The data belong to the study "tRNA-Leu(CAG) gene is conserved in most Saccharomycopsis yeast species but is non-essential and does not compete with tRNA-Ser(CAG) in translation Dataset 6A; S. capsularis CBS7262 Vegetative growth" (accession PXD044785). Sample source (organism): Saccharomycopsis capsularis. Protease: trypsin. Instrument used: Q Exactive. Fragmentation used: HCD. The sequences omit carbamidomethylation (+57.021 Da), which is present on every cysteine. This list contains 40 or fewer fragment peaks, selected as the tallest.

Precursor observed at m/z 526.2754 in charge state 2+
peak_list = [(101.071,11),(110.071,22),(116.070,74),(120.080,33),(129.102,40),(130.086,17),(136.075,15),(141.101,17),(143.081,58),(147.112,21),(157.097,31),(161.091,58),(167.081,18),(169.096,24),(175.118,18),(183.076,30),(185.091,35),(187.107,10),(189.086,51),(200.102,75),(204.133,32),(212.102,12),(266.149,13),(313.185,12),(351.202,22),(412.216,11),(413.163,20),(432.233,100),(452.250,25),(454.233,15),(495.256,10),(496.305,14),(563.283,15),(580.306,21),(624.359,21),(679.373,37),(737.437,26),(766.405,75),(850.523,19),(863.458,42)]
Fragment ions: y1 +K = 147.11, y2 +G = 204.13, y3 +F = 351.20, y4 +T = 452.25, y5 +Q = 580.31, y6 +V = 679.37, y7 +S = 766.41, y8 +P = 863.46, y8^2 = 432.23, b2 +ST = 189.09, y1-H2O = 129.10, y1-NH3 = 130.09, y2-NH3 = 187.11, y5-NH3 = 563.28, a2 = 161.09, int PS-CO = 157.10, int PS-H2O = 167.08, int PS = 185.09, int PSVQ = 412.22, imm(Q) = 101.07, imm(F) = 120.08
Possible peptides: {"STPSVQTFGK": 0.99}
Formula: C46H74N12O16 | Error: +1.6 ppm | Explained intensity: 59% | Bond coverage: 8 of 9 | Observed mass: 1050.536 Da